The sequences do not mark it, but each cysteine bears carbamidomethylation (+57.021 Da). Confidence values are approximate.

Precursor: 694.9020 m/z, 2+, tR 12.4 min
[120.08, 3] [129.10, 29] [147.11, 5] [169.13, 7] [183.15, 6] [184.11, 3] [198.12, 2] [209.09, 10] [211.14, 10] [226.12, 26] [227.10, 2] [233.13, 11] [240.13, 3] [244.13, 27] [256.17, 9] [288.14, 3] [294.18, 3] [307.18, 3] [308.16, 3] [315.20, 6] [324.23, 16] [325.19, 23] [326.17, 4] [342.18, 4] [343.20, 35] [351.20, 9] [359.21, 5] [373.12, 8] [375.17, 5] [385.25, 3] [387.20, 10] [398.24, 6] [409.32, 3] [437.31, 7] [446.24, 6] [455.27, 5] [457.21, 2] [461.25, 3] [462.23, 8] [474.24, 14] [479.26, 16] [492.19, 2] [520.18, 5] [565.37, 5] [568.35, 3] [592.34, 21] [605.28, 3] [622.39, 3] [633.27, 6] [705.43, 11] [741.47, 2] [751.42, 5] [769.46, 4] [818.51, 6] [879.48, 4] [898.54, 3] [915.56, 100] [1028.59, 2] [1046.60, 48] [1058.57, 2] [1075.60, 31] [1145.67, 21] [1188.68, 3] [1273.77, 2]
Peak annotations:
147.11  y1 +K
294.18  y2 +F
351.20  y3 +G
479.26  y4 +Q
592.34  y5 +I
705.43  y6 +I
818.51  y7 +L
915.56  y8 +P
1046.60  y9 +M
1145.67  y10 +V
1273.77  y11 +K
244.13  b2 +DK
343.20  b3 +V
474.24  b4 +M
129.10  y1-H2O
461.25  y4-H2O
462.23  y4-NH3
898.54  y8-NH3
226.12  b2-H2O
227.10  b2-NH3
325.19  b3-H2O
326.17  b3-NH3
457.21  b4-NH3
315.20  a3
446.24  a4
183.15  internal-PL-CO
211.14  internal-PL
324.23  internal-PLI
342.18  internal-MPL
359.21  internal-KVM
437.31  internal-PLII
455.27  internal-MPLI
565.37  internal-PLIIQ
622.39  internal-PLIIQG
120.08  imm(F)
Candidate sequences:
  DKVMPLIIQGFK	confident, 99%
Molecular formula: C65H109N15O16S
Precursor error: -0.2 ppm
Matched intensity: 76%
Bond coverage: 11 of 11
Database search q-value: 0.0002
Stretches of unproven order: none

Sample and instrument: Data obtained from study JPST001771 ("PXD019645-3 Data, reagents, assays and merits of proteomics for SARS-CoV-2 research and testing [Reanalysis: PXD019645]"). Digestion: trypsin. Source instrument: Orbitrap Fusion Lumos.